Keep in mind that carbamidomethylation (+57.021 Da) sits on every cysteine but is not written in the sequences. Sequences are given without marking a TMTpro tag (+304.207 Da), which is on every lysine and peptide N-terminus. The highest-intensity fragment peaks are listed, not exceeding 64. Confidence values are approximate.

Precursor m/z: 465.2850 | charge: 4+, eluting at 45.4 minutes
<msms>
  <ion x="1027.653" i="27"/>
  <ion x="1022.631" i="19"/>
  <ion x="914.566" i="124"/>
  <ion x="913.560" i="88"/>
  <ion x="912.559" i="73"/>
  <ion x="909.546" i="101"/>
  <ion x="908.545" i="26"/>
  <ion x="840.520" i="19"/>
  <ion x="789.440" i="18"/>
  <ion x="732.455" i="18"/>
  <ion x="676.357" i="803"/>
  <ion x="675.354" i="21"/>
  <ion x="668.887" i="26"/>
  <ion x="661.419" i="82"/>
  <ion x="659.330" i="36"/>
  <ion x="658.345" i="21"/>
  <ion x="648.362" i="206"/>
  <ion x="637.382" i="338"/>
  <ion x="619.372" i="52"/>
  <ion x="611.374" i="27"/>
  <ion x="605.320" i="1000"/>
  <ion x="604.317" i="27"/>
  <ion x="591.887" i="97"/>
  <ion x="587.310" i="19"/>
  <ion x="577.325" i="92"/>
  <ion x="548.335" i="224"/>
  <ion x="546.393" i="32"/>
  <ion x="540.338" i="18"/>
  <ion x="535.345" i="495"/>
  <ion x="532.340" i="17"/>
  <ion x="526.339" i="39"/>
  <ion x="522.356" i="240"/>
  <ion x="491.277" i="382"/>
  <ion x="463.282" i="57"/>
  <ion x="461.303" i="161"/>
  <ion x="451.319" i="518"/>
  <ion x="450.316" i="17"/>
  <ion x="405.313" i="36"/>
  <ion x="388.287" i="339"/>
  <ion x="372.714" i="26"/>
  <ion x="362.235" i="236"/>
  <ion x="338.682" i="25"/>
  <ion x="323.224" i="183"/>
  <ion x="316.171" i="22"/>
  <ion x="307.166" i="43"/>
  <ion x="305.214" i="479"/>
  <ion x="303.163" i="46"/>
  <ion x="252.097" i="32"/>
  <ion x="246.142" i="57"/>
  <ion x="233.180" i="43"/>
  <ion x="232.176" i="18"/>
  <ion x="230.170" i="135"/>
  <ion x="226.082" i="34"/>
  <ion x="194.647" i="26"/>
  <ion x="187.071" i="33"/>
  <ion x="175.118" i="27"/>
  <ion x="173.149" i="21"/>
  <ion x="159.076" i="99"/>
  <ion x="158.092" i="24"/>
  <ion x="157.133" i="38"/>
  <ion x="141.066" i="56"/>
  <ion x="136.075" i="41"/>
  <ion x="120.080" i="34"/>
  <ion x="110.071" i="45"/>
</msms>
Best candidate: GENALKDAK [99%]
Mods: only the fixed ones; Chemical formula: C63[13C]21H143N15[15N]6O24; Matched intensity: 73%; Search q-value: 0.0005; Protein: Keratin, type II cytoskeletal 1 (KRT1, P04264); Protein positions: 433-441; Taxon: Homo sapiens; Observed mass: 1857.111 Da; Stretches of unproven order: none
Peak identities: 159.076 -> DA-CO internal; 187.071 -> DA internal; 305.214 -> whole tag; 362.235 -> b1; 451.319 -> y1; 463.282 -> a2; 491.277 -> b2; 522.356 -> y2; 526.339 -> y4-H2O++; 535.345 -> y4++; 546.393 -> LK internal; 548.335 -> KD internal; 577.325 -> a3; 587.310 -> b3-H2O; 591.887 -> y5++; 605.320 -> b3; 611.374 -> b6++; 619.372 -> y3-H2O; 637.382 -> y3; 648.362 -> a4; 658.345 -> b4-H2O; 659.330 -> b4-NH3; 661.419 -> LKD internal; 668.887 -> b7++; 676.357 -> b4; 732.455 -> ALKD internal; 789.440 -> b5

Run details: Origin (species): Homo sapiens. Proteolysis was carried out with trypsin. Precursors were fragmented using HCD; instrument: Orbitrap Exploris 480.